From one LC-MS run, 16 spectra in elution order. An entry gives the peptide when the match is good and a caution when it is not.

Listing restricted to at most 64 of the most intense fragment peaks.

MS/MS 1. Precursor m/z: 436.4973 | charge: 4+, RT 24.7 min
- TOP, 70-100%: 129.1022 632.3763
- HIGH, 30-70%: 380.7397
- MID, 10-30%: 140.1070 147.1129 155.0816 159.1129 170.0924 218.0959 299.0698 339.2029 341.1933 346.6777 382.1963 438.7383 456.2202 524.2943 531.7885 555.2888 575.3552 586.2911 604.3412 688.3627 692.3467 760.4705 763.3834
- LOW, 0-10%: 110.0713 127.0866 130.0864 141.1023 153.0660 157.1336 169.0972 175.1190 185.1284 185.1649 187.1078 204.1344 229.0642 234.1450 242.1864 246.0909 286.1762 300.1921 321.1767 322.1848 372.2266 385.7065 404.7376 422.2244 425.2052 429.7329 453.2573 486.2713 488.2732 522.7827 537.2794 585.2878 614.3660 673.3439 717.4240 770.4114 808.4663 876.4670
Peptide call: RGAPAAATAPAPTAHK(prop)AK
Probability: 35%
Alternative assignments: DLAARNILLSESDVVK (prob. 25%); none of these (prob. 40%)
Precursor neutral mass: 1741.960 Da
Fragment ions, assuming the first: 147.1129 y1, 808.4663 y7, 404.7376 y7++, 453.2573 b5, 524.2943 b6, 129.1022 y1-H2O, 130.0864 y1-NH3, 110.0713 imm(H)

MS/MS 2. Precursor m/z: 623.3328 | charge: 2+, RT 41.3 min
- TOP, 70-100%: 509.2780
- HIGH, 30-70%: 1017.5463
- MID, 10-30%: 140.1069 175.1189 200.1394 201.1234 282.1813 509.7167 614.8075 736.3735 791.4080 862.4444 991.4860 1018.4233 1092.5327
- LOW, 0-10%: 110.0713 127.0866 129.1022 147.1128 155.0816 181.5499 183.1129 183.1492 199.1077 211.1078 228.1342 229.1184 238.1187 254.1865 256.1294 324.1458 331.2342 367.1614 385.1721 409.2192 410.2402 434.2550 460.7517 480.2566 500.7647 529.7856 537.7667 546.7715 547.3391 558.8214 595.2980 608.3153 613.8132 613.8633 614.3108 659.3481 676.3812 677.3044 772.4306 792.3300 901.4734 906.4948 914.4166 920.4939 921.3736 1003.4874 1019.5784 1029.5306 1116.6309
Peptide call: EVPK(prop)QQAAYR
Probability: 90%
Error: -0.2 ppm; Intensity explained: 43%; Bond coverage: 7 of 9; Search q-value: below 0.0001; Species: Homo sapiens; Precursor neutral mass: 1244.651 Da; Stretches of unproven order: E1-V2, A8-Y9
Fragment ions: 175.1189 y1, 409.2192 y3, 480.2566 y4, 608.3153 y5, 736.3735 y6, 920.4939 y7, 460.7517 y7++, 1017.5463 y8, 509.2780 y8++, 229.1184 b2, 500.7647 y8-NH3++, 211.1078 b2-H2O, 201.1234 a2, 254.1865 internal PK(prop)-CO, 282.1813 internal PK(prop), 410.2402 internal PK(prop)Q

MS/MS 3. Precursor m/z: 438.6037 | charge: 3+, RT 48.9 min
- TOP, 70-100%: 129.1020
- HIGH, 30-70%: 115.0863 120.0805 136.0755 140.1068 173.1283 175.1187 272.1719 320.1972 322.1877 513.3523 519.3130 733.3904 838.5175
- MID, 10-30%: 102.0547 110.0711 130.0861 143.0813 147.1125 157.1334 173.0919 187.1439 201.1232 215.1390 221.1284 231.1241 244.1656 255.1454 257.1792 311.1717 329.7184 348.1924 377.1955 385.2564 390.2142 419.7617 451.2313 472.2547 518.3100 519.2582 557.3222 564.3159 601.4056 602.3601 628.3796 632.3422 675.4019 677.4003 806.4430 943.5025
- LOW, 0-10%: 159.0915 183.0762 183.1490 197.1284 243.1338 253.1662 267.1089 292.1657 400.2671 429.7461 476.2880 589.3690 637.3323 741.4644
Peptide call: K(prop)YKPLDLRPK
Probability: 75%
Alternative assignments: KYK(prop)PLDLRPK (prob. 10%)
Species: Homo sapiens; Precursor neutral mass: 1312.789 Da
Fragment ions, assuming the first: 147.1125 y1, 244.1656 y2, 400.2671 y3, 513.3523 y4, 257.1792 y4++, 628.3796 y5, 741.4644 y6, 838.5175 y7, 419.7617 y7++, 348.1924 b2, 476.2880 b3, 129.1020 y1-H2O, 130.0861 y1-NH3, 157.1334 a1, 320.1972 a2, 136.0755 imm(Y)

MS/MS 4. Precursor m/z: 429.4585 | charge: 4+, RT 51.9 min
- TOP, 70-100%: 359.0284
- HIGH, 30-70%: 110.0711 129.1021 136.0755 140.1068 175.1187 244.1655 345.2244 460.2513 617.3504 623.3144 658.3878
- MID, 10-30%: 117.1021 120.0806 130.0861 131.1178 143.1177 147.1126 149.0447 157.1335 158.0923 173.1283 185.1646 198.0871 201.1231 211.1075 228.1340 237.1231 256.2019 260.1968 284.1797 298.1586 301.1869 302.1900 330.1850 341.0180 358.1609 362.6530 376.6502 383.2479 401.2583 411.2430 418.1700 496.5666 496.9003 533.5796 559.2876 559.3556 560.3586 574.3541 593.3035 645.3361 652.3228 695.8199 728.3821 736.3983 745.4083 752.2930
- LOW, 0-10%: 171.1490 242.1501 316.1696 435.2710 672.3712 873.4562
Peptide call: VQPGHC(cam)YHLYN(deam)GLR
Probability: 99%
Error: +0.2 ppm; Intensity explained: 28%; Bond coverage: 8 of 13; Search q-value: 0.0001; Species: Homo sapiens; Precursor neutral mass: 1713.805 Da; Stretches of unproven order: V1-Q2, G4-Y7, G12-L13
Fragment ions: 175.1187 y1, 345.2244 y3, 460.2513 y4, 623.3144 y5, 736.3983 y6, 873.4562 y7, 695.8199 y11++, 496.5666 y12+++, 228.1340 b2, 158.0923 y1-NH3, 211.1075 b2-NH3, 752.2930 internal PGHC(cam)YH, 110.0711 imm(H), 136.0755 imm(Y), 496.9003 y12+++ isotope

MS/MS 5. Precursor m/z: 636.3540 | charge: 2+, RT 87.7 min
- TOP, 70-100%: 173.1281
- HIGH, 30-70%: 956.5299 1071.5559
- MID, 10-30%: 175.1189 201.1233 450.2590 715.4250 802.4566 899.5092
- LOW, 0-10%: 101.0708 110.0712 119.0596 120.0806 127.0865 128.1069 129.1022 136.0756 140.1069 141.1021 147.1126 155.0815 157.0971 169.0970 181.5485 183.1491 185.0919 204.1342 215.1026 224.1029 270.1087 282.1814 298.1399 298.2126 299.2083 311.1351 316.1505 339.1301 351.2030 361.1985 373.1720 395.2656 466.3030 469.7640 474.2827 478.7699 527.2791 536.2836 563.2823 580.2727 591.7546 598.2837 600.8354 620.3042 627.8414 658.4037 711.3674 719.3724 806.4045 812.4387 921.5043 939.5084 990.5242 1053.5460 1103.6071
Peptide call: APLK(prop)SVGPDFGK
Probability: 40%
Alternative assignments: none of these (prob. 60%)
Precursor neutral mass: 1270.693 Da
Fragment ions: 147.1126 y1, 204.1342 y2, 351.2030 y3, 563.2823 y5, 620.3042 y6, 719.3724 y7, 806.4045 y8, 990.5242 y9, 1103.6071 y10, 600.8354 y11++, 169.0970 b2, 282.1814 b3, 466.3030 b4, 921.5043 b9, 129.1022 y1-H2O, 141.1021 a2, 627.8414 precursor-NH3++, 120.0806 imm(F)

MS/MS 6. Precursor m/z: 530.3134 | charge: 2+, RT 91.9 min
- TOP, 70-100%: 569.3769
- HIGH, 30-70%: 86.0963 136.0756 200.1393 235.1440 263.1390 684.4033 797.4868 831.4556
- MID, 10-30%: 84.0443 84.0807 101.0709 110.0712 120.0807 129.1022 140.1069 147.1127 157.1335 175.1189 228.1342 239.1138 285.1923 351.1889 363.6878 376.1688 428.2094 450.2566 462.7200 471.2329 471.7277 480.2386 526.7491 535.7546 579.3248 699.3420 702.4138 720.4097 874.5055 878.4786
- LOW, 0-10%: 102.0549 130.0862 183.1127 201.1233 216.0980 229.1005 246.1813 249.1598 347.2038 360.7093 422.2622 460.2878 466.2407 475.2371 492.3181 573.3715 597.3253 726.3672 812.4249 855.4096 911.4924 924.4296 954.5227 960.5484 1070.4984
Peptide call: VYIDPLK(prop)R
Probability: 90%
Error: -0.2 ppm; Intensity explained: 37%; Bond coverage: 5 of 7; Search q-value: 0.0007; Species: Homo sapiens; Precursor neutral mass: 1058.612 Da; Stretches of unproven order: P5-K7
Fragment ions: 175.1189 y1, 569.3769 y4, 285.1923 y4++, 684.4033 y5, 797.4868 y6, 960.5484 y7, 263.1390 b2, 235.1440 a2, 86.0963 imm(L/I), 136.0756 imm(Y)

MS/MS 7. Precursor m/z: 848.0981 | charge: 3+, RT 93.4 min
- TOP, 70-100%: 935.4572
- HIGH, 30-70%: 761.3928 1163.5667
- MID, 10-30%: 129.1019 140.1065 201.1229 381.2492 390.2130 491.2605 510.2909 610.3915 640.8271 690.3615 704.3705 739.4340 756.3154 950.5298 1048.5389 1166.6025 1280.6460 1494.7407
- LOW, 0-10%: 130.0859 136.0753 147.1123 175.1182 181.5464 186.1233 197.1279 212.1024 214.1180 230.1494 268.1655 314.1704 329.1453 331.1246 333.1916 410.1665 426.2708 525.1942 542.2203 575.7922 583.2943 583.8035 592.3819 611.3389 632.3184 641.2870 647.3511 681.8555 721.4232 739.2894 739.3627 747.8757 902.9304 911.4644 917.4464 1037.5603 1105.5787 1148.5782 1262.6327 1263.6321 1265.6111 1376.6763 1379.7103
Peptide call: KTPVK(prop)EPNSENVDISSGGGVTGWK
Probability: 90%
Error: +0.5 ppm; Intensity explained: 85%; Bond coverage: 18 of 23; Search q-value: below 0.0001; Species: Homo sapiens; Precursor neutral mass: 2541.272 Da; Stretches of unproven order: K1-T2, P3-V4, P7-N8, G19-V20
Fragment ions: 147.1123 y1, 333.1916 y2, 390.2130 y3, 491.2605 y4, 647.3511 y6, 704.3705 y7, 761.3928 y8, 935.4572 y10, 1048.5389 y11, 1163.5667 y12, 1262.6327 y13, 1376.6763 y14, 230.1494 b2, 426.2708 b4, 610.3915 b5, 739.4340 b6, 950.5298 b8, 1037.5603 b9, 1166.6025 b10, 583.8035 b10++, 1280.6460 b11, 640.8271 b11++, 1379.7103 b12, 690.3615 b12++, 1494.7407 b13, 747.8757 b13++, 129.1019 y1-H2O, 130.0859 y1-NH3, 917.4464 y10-H2O, 592.3819 b5-H2O, 721.4232 b6-H2O, 632.3184 b11-NH3++, 739.3627 b13-NH3++, 186.1233 internal NV-CO, 197.1279 internal PV, 201.1229 internal IS, 212.1024 internal PN, 214.1180 internal NV, 314.1704 internal K(prop)E, 329.1453 internal NVD, 331.1246 internal NSE, 381.2492 internal PVK(prop), 510.2909 internal PVK(prop)E, 542.2203 internal PNSEN, 641.2870 internal PNSENV, 1263.6321 y13 isotope

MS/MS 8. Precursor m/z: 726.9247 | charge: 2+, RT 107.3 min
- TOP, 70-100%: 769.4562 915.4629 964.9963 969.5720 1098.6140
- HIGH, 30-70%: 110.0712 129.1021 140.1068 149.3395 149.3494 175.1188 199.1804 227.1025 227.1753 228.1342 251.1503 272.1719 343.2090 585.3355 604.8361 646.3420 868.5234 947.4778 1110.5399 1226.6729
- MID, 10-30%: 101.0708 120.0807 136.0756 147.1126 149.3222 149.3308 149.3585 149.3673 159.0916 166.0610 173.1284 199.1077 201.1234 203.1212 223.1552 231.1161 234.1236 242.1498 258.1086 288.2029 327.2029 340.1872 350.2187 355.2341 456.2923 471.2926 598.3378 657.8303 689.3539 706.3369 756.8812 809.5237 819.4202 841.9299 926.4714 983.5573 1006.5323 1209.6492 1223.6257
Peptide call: ILQETVK(prop)ELAPR
Probability: 90%
Error: +0.0 ppm; Intensity explained: 33%; Bond coverage: 8 of 11; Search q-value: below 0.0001; Species: Homo sapiens; Precursor neutral mass: 1451.835 Da; Stretches of unproven order: T5-V6, K7-E8
Fragment ions: 175.1188 y1, 272.1719 y2, 343.2090 y3, 456.2923 y4, 769.4562 y6, 969.5720 y8, 1098.6140 y9, 1226.6729 y10, 227.1753 b2, 355.2341 b3, 1209.6492 y10-NH3, 604.8361 y10-H2O++, 199.1804 a2, 101.0708 imm(Q)

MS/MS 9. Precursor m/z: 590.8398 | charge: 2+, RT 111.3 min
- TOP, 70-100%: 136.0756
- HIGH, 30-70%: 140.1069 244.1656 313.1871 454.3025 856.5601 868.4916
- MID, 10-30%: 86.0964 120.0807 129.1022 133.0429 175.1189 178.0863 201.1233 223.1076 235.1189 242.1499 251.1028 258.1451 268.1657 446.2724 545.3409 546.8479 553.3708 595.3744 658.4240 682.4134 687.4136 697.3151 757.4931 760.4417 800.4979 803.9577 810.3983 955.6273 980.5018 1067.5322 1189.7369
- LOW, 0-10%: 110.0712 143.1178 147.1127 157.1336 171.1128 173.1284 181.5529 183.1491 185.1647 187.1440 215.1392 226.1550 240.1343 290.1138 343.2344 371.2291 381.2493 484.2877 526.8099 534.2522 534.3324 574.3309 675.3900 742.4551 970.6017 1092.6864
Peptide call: AGK(prop)WEVPLPK
Probability: 90%
Error: -0.1 ppm; Intensity explained: 25%; Bond coverage: 7 of 9; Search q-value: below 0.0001; Species: Homo sapiens; Precursor neutral mass: 1179.665 Da; Stretches of unproven order: A1-G2, P7-L8
Fragment ions: 147.1127 y1, 244.1656 y2, 454.3025 y4, 553.3708 y5, 682.4134 y6, 868.4916 y7, 526.8099 y8++, 313.1871 b3, 129.1022 y1-H2O, 226.1550 y2-H2O, 86.0964 imm(L/I)

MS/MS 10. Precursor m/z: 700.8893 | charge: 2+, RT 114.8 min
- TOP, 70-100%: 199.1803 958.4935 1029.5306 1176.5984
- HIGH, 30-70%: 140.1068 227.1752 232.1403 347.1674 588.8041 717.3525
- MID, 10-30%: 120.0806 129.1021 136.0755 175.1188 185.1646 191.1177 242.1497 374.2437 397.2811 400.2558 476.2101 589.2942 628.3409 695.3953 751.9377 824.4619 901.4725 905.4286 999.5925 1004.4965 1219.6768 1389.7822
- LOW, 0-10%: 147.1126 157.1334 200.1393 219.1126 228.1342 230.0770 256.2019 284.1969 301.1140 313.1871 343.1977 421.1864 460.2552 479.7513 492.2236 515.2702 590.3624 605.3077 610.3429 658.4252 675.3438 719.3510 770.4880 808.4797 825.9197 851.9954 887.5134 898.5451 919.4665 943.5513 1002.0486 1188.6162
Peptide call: LVK(prop)VWNLANC(cam)K
Probability: 40%
Alternative assignments: none of these (prob. 60%)
Precursor neutral mass: 1399.764 Da
Fragment ions: 147.1126 y1, 421.1864 y3, 492.2236 y4, 605.3077 y5, 719.3510 y6, 905.4286 y7, 1004.4965 y8, 1188.6162 y9, 397.2811 b3, 129.1021 y1-H2O, 185.1646 a2

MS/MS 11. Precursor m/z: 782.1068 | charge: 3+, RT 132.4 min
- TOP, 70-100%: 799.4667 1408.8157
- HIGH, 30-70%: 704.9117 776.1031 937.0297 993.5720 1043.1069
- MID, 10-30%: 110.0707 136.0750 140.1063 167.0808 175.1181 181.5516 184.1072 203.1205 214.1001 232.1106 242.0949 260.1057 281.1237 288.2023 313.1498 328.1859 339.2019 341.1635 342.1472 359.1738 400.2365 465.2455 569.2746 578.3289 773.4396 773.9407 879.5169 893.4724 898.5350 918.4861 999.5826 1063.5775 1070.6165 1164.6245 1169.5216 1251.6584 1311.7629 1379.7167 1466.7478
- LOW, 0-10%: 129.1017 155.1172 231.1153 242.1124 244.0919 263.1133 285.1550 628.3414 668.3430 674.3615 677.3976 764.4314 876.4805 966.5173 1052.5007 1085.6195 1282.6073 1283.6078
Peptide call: QMVIDVLHPGK(prop)ATVPK(prop)TEIR
Probability: 85%
Alternative assignments: none of these (prob. 15%)
Error: +0.1 ppm; Intensity explained: 63%; Bond coverage: 12 of 19; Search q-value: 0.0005; Species: Homo sapiens; Precursor neutral mass: 2343.299 Da; Stretches of unproven order: Q1-M2, V6-H8, G10-K11, P15-E18
Fragment ions: 175.1181 y1, 288.2023 y2, 799.4667 y6, 400.2365 y6++, 898.5350 y7, 999.5826 y8, 1070.6165 y9, 1311.7629 y11, 1408.8157 y12, 704.9117 y12++, 879.5169 y15++, 937.0297 y16++, 993.5720 y17++, 1043.1069 y18++, 260.1057 b2, 359.1738 b3, 242.0949 b2-H2O, 341.1635 b3-H2O, 342.1472 b3-NH3, 569.2746 b5-H2O, 668.3430 b6-H2O, 918.4861 b8-H2O, 232.1106 a2, 776.1031 precursor-H2O+++, 203.1205 internal MV-CO, 231.1153 internal MV, 328.1859 internal VID, 339.2019 internal PGK(prop), 465.2455 internal DVLH, 110.0707 imm(H)

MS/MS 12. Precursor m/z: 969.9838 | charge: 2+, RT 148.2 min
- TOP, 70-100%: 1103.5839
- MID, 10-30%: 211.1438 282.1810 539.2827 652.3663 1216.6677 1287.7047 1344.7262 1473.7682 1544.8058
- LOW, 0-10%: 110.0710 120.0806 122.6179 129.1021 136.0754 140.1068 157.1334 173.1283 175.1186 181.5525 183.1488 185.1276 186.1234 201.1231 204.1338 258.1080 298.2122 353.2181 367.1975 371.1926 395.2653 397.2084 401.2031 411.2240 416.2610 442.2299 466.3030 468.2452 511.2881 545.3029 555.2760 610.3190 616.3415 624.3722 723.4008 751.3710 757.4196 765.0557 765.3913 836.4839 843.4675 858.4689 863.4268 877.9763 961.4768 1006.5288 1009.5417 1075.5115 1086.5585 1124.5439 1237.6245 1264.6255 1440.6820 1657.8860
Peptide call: NVTK(prop)DHIMEIFSTYGK
Probability: 25%
Alternative assignments: none of these (prob. 75%)
Precursor neutral mass: 1937.953 Da
Fragment ions: 204.1338 y2, 367.1975 y3, 468.2452 y4, 555.2760 y5, 1075.5115 y9, 1440.6820 y12, 863.4268 y14++, 751.3710 b6, 1124.5439 b9, 1237.6245 b10, 129.1021 y1-H2O, 186.1234 a2, 961.4768 precursor-NH3++, 110.0710 imm(H), 120.0806 imm(F), 136.0754 imm(Y)

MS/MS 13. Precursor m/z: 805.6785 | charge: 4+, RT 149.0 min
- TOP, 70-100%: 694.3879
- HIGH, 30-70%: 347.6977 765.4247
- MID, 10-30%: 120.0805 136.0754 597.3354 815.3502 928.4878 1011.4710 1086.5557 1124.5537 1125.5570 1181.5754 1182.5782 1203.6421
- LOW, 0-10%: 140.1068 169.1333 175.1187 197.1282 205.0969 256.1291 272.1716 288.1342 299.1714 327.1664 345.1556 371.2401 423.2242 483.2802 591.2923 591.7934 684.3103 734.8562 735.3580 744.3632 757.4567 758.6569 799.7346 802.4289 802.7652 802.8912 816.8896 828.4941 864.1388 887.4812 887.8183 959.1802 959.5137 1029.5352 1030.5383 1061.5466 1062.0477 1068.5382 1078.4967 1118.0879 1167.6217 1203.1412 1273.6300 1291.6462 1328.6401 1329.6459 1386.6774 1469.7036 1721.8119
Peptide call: ATTASQAK(prop)AVLSAEQLRDEEVHAGLGELLR
Probability: 40%
Alternative assignments: none of these (prob. 60%)
Precursor neutral mass: 3218.685 Da
Fragment ions: 175.1187 y1, 757.4567 y7, 828.4941 y8, 483.2802 y9++, 597.3354 y11++, 1061.5466 y19++, 1118.0879 y20++, 1167.6217 y21++, 1203.1412 y22++, 802.4289 y22+++, 887.4812 y24+++, 959.1802 y26+++, 256.1291 b3-H2O, 327.1664 b4-H2O, 802.7652 y22+++ isotope, 887.8183 y24+++ isotope, 959.5137 y26+++ isotope, 1062.0477 y19++ isotope, 1203.6421 y22++ isotope

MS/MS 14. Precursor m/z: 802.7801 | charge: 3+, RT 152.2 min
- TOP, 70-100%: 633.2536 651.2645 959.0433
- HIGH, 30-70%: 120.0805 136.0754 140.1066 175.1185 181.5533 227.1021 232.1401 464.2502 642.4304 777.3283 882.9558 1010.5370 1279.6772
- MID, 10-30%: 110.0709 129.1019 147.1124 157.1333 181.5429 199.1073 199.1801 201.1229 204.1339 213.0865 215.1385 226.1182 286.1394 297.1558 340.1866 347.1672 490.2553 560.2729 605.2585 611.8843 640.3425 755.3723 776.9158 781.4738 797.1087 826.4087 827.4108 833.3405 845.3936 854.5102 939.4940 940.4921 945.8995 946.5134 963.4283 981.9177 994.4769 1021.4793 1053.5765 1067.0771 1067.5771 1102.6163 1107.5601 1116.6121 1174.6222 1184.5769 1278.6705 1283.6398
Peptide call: (fo)-FWKPEEPIEVIRPDIAALVR
Probability: 80%
Alternative assignments: none of these (prob. 20%)
Precursor neutral mass: 2405.318 Da
Fragment ions: 175.1185 y1, 642.4304 y6, 854.5102 y8, 611.8843 y11++, 781.4738 y14++, 959.0433 y17++, 845.3936 b6, 1184.5769 b9, 1283.6398 b10, 776.9158 b12++, 882.9558 b14++, 939.4940 b15++, 1010.5370 b17++, 1067.0771 b18++, 1116.6121 b19++, 797.1087 precursor-NH3+++, 340.1866 internal EPI, 120.0805 imm(F), 1067.5771 b18++ isotope

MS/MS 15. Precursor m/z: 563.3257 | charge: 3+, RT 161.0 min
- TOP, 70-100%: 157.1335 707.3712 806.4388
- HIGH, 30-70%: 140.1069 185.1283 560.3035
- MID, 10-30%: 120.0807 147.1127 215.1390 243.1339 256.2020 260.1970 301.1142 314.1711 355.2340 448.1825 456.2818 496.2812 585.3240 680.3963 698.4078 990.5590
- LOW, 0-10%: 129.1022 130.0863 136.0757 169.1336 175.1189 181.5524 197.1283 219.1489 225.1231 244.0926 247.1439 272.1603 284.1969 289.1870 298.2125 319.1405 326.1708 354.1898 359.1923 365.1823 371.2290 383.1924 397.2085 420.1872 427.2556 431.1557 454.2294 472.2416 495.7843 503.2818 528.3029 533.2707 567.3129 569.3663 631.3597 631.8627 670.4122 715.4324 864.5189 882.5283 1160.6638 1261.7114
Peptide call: ALELTGLK(prop)VFGNEIK
Probability: 90%
Error: -0.2 ppm; Intensity explained: 82%; Bond coverage: 12 of 14; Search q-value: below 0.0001; Species: Homo sapiens; Precursor neutral mass: 1686.955 Da; Stretches of unproven order: A1-L2, N12-E13
Fragment ions: 147.1127 y1, 260.1970 y2, 503.2818 y4, 560.3035 y5, 707.3712 y6, 354.1898 y6++, 806.4388 y7, 990.5590 y8, 495.7843 y8++, 1160.6638 y10, 1261.7114 y11, 631.3597 y11++, 185.1283 b2, 314.1711 b3, 427.2556 b4, 528.3029 b5, 585.3240 b6, 698.4078 b7, 882.5283 b8, 129.1022 y1-H2O, 130.0863 y1-NH3, 371.2290 y3-H2O, 567.3129 b6-H2O, 680.3963 b7-H2O, 864.5189 b8-H2O, 157.1335 a2, 670.4122 a7, 197.1283 internal LT-H2O, 215.1390 internal LT, 219.1489 internal VF-CO, 225.1231 internal LE-H2O, 243.1339 internal LE, 244.0926 internal NE, 247.1439 internal VF, 256.2020 internal K(prop)V-CO, 272.1603 internal LTG, 284.1969 internal K(prop)V, 298.2125 internal LK(prop), 301.1142 internal GNE, 319.1405 internal FGN, 355.2340 internal GLK(prop), 448.1825 internal FGNE, 456.2818 internal TGLK(prop), 120.0807 imm(F), 631.8627 y11++ isotope

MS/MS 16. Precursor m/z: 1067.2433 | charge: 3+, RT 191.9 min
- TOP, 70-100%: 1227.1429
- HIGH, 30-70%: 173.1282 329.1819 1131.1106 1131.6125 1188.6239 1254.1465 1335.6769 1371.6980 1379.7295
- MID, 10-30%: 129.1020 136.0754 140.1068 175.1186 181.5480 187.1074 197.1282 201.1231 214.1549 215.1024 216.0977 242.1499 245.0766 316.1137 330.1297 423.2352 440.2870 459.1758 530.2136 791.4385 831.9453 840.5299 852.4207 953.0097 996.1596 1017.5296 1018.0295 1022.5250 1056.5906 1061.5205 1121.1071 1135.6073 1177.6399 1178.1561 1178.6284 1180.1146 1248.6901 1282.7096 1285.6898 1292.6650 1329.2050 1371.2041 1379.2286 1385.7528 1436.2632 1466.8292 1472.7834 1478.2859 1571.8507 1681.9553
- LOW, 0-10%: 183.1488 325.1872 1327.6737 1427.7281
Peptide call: TVQLTSSELESTLETLK(cam)AENQPIRDVLK
Probability: 35%
Alternative assignments: none of these (prob. 65%)
Precursor neutral mass: 3198.708 Da
Fragment ions: 840.5299 y7, 1282.7096 y11, 1681.9553 y14, 1056.5906 y18++, 1121.1071 y19++, 1177.6399 y20++, 1285.6898 y22++, 1329.2050 y23++, 1379.7295 y24++, 1436.2632 y25++, 201.1231 b2, 329.1819 b3, 129.1020 y1-H2O, 1371.2041 y24-NH3++, 1371.6980 b13-H2O, 173.1282 a2

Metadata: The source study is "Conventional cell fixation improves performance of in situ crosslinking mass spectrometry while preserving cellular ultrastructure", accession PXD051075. Organisms in this study: Escherichia coli and Homo sapiens. Recorded for this sample: strain: A549; material: cells; treatment: 4% formaldehyde fixation; dose: 1 mM labeling reagent; time: 30 min labeling; medium: Ham's F-12K with 10% FBS. The proteins underwent trypsin digestion. Mass spectrometer: Orbitrap Eclipse. Fragmentation method: HCD.